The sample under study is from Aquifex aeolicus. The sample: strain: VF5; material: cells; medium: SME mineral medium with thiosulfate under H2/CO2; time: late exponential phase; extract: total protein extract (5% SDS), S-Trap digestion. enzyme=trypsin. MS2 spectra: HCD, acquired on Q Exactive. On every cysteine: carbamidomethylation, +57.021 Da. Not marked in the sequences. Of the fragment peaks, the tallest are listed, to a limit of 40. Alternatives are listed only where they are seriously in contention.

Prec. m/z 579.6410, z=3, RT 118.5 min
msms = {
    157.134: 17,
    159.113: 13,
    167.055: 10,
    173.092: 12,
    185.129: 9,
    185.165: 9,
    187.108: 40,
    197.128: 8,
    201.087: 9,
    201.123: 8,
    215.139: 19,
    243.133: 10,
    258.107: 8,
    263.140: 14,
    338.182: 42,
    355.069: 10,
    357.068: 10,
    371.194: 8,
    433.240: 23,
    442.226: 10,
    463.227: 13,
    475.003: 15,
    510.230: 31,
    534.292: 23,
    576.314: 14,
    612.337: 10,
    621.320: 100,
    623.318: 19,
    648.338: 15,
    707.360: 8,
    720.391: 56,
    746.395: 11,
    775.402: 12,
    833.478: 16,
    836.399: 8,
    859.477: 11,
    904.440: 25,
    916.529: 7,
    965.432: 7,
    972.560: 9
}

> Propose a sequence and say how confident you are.
- ALQELGYEIVSTGGTAK (confidence 0.99)

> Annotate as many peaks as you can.
y7	621.320
y8	720.391
internal VS	187.108
b8	904.440
y5	433.240
y6	534.292
internal EL-CO	215.139
a2	157.134
y9	833.478
y13(2+)	648.338
internal VS-CO	159.113
internal TA	173.092
b7	775.402
b4	442.226
b6	612.337
internal EL	243.133
b2	185.129
internal LQE	371.194
internal QE	258.107
y2-NH3	201.123

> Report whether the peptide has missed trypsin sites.
No, none.

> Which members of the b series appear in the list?
b2, b4, b6, b7 and b8.

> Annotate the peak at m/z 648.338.
It is y13(2+) at m/z 648.338: the last 13 residues (LGYEIVSTGGTAK), charge 2+.

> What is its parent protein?
Bifunctional purine biosynthesis protein PurH (purH, O67775), residues 19 to 35.